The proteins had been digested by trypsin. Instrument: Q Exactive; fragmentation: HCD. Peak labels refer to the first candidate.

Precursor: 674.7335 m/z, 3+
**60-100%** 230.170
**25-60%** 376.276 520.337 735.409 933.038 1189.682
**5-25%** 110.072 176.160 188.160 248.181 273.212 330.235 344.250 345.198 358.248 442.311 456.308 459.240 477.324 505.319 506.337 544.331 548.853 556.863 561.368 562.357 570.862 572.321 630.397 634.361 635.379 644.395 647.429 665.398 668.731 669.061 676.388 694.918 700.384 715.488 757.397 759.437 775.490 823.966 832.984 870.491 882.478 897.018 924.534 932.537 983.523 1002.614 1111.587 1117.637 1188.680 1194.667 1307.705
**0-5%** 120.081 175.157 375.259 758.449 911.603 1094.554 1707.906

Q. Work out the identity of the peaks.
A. 376.276 y1 | 505.319 y2 | 634.361 y3 | 735.409 y4 | 882.478 y5 | 983.523 y6 | 1111.587 y7 | 1307.705 y9 | 832.984 y10²⁺ | 715.488 b2 | 358.248 b2²⁺ | 911.603 b4 | 456.308 b4²⁺ | 520.337 b5²⁺ | 570.862 b6²⁺ | 644.395 b7²⁺ | 694.918 b8²⁺ | 759.437 b9²⁺ | 823.966 b10²⁺ | 1094.554 y7-NH3 | 330.235 a1 | 668.731 precursor-H2O³⁺ | 669.061 precursor-NH3³⁺ | 120.081 immonium F | 230.170 intact tag

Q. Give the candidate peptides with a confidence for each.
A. [TMT6plex]-QK[TMT6plex]PVQTFTEEK[TMT6plex]
How sure: secure
Other possibilities: none found

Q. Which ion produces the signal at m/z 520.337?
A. At m/z 520.337: b5²⁺, corresponding to the first 5 residues (QKPVQ), charge 2+.

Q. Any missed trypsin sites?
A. None present.

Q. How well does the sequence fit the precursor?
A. With a calculated m/z of 674.7328, the error comes to +1.0 ppm.